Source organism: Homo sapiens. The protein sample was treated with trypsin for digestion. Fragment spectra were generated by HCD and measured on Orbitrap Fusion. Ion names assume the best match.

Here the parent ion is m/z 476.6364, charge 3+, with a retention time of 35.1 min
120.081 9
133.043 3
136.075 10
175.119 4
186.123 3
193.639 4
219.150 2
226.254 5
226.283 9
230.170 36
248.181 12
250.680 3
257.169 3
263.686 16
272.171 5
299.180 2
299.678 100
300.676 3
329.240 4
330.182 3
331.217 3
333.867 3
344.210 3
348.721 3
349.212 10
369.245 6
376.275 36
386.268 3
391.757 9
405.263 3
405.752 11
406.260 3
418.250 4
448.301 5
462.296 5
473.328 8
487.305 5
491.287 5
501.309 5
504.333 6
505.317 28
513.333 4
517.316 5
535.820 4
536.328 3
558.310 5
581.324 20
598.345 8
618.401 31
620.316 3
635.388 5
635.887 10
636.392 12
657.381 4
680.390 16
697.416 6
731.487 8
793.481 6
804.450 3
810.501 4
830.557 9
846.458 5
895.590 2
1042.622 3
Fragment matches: [(193.64, "b1++"), (230.17, "intact tag"), (299.68, "b3++"), (349.21, "b4++"), (376.28, "y1"), (386.27, "b1"), (405.75, "b5++"), (462.30, "b6++"), (487.31, "y2-H2O"), (505.32, "y2"), (581.32, "b3-NH3"), (598.35, "b3"), (618.40, "y3"), (680.39, "b4-NH3"), (697.42, "b4"), (731.49, "y4"), (793.48, "b5-NH3"), (810.50, "b5"), (830.56, "y5"), (1042.62, "y7")]
Proposed peptide: [+229.1629]-RPDVILEK[+229.1629]
Confidence: high, 99%
Modifications: a TMT 6/10/11-plex tag on the N-terminus and a TMT 6/10/11-plex tag on K8
Theoretical neutral mass: 1426.8913 Da
Precursor mass error: -2.8 ppm
Matched intensity: 61%
Bonds covered: 6 of 7
Taxon: Homo sapiens
Measured neutral mass: 1426.887 Da